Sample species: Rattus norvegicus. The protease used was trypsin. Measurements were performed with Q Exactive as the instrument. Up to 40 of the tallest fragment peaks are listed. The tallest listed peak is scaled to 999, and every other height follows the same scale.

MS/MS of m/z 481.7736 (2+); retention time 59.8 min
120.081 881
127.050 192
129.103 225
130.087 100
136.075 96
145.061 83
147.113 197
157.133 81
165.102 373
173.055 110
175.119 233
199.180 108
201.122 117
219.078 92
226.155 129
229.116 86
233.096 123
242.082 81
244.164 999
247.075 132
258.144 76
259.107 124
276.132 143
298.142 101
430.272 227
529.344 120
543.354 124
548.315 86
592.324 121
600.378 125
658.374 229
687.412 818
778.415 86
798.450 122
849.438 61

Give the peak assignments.
175.119 is y1 +R; 430.272 is y4 +AAL; 529.344 is y5 +V; 600.378 is y6 +A; 687.412 is y7 +S; 276.132 is b2 +FQ; 798.450 is y8-17; 259.107 is b2-17; 258.144 is internal-SAV; 120.081 is imm F

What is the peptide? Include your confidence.
FQSAVAALR
Probability correct: 99%

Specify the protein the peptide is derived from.
Serine hydroxymethyltransferase (Shmt1, Q6TXG7), residues 655 to 663.

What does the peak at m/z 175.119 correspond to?
The annotation at m/z 175.119 is y1, which stands for the last residue (R), charge 1+.

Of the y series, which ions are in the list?
y1, y4, y5, y6 and y7.